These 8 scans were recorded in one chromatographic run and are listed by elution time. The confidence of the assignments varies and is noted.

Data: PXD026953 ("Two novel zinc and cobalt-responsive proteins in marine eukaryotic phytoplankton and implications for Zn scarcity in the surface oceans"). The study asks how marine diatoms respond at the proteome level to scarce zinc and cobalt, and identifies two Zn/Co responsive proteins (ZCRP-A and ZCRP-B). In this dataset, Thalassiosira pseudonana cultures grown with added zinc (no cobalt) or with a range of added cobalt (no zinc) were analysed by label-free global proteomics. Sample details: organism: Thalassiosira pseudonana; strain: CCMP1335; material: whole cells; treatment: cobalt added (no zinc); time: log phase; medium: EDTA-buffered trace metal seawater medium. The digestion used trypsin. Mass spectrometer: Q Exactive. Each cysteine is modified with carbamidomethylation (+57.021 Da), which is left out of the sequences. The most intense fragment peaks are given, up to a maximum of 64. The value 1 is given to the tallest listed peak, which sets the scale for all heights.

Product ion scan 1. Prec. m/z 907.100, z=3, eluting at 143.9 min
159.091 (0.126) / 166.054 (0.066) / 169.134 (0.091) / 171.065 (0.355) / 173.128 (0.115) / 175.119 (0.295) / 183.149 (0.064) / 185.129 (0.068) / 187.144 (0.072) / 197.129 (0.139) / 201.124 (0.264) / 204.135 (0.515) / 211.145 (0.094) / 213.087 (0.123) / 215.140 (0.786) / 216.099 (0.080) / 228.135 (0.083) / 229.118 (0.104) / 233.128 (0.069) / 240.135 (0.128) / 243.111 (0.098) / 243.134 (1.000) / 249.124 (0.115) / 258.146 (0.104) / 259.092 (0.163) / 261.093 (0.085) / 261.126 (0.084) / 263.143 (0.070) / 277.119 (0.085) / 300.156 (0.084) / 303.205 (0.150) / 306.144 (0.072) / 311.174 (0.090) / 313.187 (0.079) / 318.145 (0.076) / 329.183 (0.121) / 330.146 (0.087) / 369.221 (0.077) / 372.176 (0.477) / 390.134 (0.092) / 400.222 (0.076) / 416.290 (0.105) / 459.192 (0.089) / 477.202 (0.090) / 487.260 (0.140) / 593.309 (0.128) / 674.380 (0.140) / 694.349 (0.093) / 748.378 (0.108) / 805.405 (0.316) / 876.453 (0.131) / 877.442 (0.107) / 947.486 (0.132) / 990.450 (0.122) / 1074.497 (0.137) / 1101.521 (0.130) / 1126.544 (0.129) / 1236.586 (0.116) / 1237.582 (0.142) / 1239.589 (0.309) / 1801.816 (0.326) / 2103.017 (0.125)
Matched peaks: y2 +GK (204.135), y3 +V (303.205), y4 +L (416.290), y6 +EE (674.380), y7 +M (805.405), y8 +A (876.453), y9 +A (947.486), y12 +SSD (1236.586), y17 (1801.816), b2 +IE (243.134), b3 +E (372.176), a2 (215.140), internal PY-CO (233.128), internal EK-H2O (240.135), internal FT (249.124), internal EK (258.146), internal EE (259.092), internal ME (261.093), internal PY (261.126), internal EF (277.119), internal GFT (306.144), internal AEK-H2O (311.174), internal PYG (318.145), internal AEK (329.183), internal MEE (390.134), internal AAEK (400.222), internal EEFA (477.202), y12 isotope (1237.582)
Sequence: IEEFAAEKPYGFTSSDAAMEELVGK (very likely, 90%)
Molecular formula: C121H183N27O42S
Neutral mass: 2718.278 Da

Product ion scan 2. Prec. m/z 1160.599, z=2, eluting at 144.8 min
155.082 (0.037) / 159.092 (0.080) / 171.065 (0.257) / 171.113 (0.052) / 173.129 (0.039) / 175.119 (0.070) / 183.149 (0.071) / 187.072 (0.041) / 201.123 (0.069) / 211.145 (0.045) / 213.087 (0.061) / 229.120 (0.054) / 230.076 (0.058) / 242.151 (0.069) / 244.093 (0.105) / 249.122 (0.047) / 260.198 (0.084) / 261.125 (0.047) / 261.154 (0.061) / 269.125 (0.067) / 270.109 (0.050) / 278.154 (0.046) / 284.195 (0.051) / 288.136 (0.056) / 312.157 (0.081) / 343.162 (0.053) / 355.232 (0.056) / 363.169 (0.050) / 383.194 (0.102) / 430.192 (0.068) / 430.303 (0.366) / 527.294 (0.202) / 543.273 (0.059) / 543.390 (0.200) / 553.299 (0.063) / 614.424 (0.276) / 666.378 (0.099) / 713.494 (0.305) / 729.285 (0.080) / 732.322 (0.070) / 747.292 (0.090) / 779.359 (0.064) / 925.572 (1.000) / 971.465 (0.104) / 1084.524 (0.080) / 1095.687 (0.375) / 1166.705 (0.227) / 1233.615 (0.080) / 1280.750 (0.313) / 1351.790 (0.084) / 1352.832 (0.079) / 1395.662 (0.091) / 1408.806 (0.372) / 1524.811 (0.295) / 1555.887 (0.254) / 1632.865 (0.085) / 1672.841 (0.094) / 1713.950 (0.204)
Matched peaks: y2 +LK (260.198), y4 +GL (430.303), y5 +L (543.390), y6 +A (614.424), y7 +V (713.494), y9 +PD (925.572), y11 +GL (1095.687), y12 +A (1166.705), y13 +N (1280.750), y14 +A (1351.790), y15 +G (1408.806), y16 +F (1555.887), y18 +GT (1713.950), b2 +FT (249.122), b8-H2O (747.292), internal GL (171.113), internal LP-CO (183.149), internal GE (187.072), internal LP (211.145), internal PD (213.087), internal DGG (230.076), internal AGL (242.151), internal GGE (244.093), internal VAL (284.195), internal PDV (312.157), internal ALGL (355.232), internal GTFG (363.169), internal GLPD (383.194), internal PDVALG (553.299)
Sequence: FTDGGEGTFGANAGLPDVALGLLK (near certain, 99%)
Molecular formula: C104H162N26O34
Neutral mass: 2319.183 Da

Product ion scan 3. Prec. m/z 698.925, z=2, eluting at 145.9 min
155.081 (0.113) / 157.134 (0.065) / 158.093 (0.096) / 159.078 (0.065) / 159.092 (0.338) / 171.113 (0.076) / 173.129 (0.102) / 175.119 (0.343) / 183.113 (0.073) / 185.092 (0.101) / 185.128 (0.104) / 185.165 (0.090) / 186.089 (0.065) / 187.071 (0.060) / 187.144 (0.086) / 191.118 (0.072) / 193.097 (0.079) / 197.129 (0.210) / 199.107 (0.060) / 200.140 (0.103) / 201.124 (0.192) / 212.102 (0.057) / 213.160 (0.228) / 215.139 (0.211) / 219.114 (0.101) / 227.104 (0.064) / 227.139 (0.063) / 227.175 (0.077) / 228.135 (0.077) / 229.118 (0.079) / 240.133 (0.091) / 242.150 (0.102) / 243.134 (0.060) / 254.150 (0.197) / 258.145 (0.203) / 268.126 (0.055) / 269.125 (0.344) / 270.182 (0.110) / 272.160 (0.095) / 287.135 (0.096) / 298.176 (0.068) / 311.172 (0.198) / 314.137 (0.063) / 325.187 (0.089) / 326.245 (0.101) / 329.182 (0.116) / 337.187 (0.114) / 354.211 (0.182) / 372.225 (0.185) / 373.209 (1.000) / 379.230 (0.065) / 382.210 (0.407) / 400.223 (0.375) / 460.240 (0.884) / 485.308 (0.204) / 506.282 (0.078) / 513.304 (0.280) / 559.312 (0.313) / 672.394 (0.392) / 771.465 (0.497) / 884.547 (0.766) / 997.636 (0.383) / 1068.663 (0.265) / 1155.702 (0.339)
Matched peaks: y3 +PEK (373.209), y4 +S (460.240), y5 +V (559.312), y6 +L (672.394), y7 +V (771.465), y8 +I (884.547), y9 +I (997.636), y10 +A (1068.663), y11 +S (1155.702), b3 +AGL (242.150), b4 +S (329.182), b5 +A (400.223), b6 +I (513.304), y2-H2O (258.145), b4-H2O (311.172), b5-H2O (382.210), a5 (372.225), a6 (485.308), internal AI-CO (157.134), internal SA (159.078), internal GL (171.113), internal LS-CO (173.129), internal LS-H2O (183.113), internal SP (185.092), internal AI (185.128), internal IV-CO (185.165), internal PE-CO (199.107), internal LS (201.124), internal IV (213.160), internal PE (227.104), internal II (227.175), internal LSA-H2O (254.150), internal LSA (272.160), internal SPE (314.137), internal IIV (326.245)
Sequence: AGLSAIIVLVSPEK (near certain, 99%)
Molecular formula: C64H113N15O19
Neutral mass: 1395.835 Da

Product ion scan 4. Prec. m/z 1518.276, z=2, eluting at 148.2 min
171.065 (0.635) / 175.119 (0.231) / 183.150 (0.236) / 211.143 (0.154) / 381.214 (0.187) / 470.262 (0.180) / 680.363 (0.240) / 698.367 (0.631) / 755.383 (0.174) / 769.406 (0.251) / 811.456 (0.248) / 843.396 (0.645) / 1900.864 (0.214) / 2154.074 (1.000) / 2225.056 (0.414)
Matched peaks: y1 +R (175.119), y7 (843.396), y17 (1900.864), y21 (2225.056), b7 (698.367), b8 +I (811.456), b7-H2O (680.363), internal PL-CO (183.150), internal PL (211.143), internal PLSTA (470.262)
Sequence: IDPLSTAIAPGVNTDDLLSALDAYGETFR (toss-up, 60%)
Neutral mass: 3034.537 Da

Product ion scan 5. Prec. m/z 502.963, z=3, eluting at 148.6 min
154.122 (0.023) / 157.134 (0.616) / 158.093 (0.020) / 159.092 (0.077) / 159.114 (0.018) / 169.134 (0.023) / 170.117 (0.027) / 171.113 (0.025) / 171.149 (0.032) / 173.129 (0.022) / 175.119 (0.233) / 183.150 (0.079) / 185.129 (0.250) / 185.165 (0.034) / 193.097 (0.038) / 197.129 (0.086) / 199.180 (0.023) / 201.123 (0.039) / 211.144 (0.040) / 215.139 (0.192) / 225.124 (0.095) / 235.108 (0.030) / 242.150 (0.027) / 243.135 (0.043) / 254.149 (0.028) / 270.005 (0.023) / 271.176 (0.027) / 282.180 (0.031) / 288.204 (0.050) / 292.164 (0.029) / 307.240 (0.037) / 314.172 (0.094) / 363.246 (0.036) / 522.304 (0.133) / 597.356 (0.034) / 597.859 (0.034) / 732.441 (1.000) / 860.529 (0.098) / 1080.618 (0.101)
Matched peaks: y1 +R (175.119), y2 +L (288.204), y4 +AY (522.304), y6 +PL (732.441), y7 +K (860.529), y9 +GY (1080.618), y10(2+) +L (597.356), b2 +AL (185.129), b3 +E (314.172), y1-NH3 (158.093), y2-NH3 (271.176), a2 (157.134), internal LG (171.113), internal PL-CO (183.150), internal PL (211.144), internal LE-CO (215.139), internal LE-H2O (225.124), internal AY (235.108), internal LE (243.135), internal PLA (282.180), internal YK (292.164), y10(2+) isotope (597.859)
Sequence: ALELGYKPLAYLR (near certain, 99%)
Molecular formula: C72H115N17O18
Neutral mass: 1505.867 Da

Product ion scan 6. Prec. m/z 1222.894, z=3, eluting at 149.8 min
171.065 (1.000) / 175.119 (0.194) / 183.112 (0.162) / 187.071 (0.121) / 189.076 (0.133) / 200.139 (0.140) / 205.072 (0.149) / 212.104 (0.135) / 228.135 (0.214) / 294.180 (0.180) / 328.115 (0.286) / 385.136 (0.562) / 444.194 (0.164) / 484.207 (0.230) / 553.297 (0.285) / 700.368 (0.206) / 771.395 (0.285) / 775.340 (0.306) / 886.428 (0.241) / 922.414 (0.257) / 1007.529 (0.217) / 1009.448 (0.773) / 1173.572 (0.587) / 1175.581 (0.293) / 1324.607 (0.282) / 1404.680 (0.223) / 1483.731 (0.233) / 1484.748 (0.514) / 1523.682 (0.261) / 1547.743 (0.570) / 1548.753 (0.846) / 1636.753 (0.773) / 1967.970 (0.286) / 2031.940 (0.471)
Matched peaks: y2 +FK (294.180), y5 +AST (553.297), y6 +F (700.368), y7 +A (771.395), y8 +D (886.428), y11 +SSL (1173.572), y15 (1547.743), b6 (775.340), b7 +F (922.414), b8 +S (1009.448), b13 (1523.682), b14 +I (1636.753), internal DA (187.071), internal GGL (228.135), internal PDD (328.115), internal GPDD (385.136), internal PM[Oxidation]AQ (444.194), internal PDDVG (484.207), y15 isotope (1548.753)
Sequence: DDFFLHFSPM[Oxidation]AQAIGPDDVGGLM[Oxidation]SSLDAFASTFK (very likely, 90%)
Molecular formula: C165H240N38O53S2
Neutral mass: 3665.660 Da

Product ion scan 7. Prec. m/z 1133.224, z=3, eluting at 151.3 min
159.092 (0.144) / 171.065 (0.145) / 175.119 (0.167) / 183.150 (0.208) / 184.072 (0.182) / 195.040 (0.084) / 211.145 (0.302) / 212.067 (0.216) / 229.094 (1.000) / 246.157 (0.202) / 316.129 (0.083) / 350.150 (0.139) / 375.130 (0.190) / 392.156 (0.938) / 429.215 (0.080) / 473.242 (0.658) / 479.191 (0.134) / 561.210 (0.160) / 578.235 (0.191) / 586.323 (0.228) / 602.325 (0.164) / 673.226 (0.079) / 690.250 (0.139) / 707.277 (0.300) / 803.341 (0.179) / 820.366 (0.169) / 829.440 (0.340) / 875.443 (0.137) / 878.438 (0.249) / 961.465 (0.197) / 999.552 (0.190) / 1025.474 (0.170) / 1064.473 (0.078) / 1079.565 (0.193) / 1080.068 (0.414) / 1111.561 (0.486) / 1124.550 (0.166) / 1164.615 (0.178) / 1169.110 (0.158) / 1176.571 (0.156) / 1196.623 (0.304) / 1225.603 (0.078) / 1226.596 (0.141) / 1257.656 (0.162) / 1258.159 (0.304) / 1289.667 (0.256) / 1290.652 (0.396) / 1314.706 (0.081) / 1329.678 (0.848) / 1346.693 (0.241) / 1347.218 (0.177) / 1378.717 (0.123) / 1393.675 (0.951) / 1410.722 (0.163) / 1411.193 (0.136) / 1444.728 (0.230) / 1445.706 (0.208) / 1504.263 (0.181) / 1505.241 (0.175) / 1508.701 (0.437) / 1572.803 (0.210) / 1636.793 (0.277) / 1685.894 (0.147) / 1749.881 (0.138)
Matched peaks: y1 +R (175.119), y2 +A (246.157), y5 +LNE (602.325), y7 +FE (878.438), y8 +M[Oxidation] (1025.474), y9 +V (1124.550), y10 +T (1225.603), y12 +PA (1393.675), y13 +D (1508.701), y14 +K (1636.793), y15 +I (1749.881), y15(2+) (875.443), y19(2+) (1111.561), y21(2+) +GL (1196.623), y22(2+) +W (1289.667), y24(2+) +EL (1410.722), b2 +NN (229.094), b3 +Y (392.156), b4 +W (578.235), b5 +E (707.277), b6 +L (820.366), y12-CH4SO (1329.678), y14-CH4SO (1572.803), y15-CH4SO (1685.894), y19-CH4SO(2+) (1079.565), y21-CH4SO(2+) (1164.615), y22-CH4SO(2+) (1257.656), y24-CH4SO(2+) (1378.717), b2-NH3 (212.067), b3-NH3 (375.130), b4-NH3 (561.210), b5-NH3 (690.250), b6-NH3 (803.341), internal LP-CO (183.150), internal LP (211.145), internal WE (316.129), internal YW (350.150), internal WEL (429.215), internal PLFD (473.242), internal YWE (479.191), internal PLFDI (586.323), W immonium (159.092), y19-CH4SO(2+) isotope (1080.068), y22-CH4SO(2+) isotope (1258.159)
Sequence: NNYWELWGLPLFDIKDPATVM[Oxidation]FELNEAR (near certain, 99%)
Molecular formula: C158H229N37O45S
Neutral mass: 3396.650 Da

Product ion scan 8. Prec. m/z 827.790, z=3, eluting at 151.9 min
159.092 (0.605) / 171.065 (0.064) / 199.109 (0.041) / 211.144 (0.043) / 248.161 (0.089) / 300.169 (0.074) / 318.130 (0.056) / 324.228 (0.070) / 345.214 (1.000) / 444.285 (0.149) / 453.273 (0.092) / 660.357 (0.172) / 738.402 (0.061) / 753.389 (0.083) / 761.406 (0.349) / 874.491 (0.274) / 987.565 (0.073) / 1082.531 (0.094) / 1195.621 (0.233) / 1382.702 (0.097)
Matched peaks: y2 +TK (248.161), y3 +P (345.214), y4 +V (444.285), y6 +SE (660.357), y7 +T (761.406), y8 +L (874.491), y9 +L (987.565), b11 (1082.531), b12 +I (1195.621), internal PT (199.109), internal PL (211.144), internal IW (300.169), internal TSE (318.130), internal PLL (324.228), internal EPLL (453.273), W immonium (159.092)
Sequence: AGDGEPLLESLIWLLLTSEVPTK (very likely, 90%)
Molecular formula: C114H185N25O36
Neutral mass: 2480.348 Da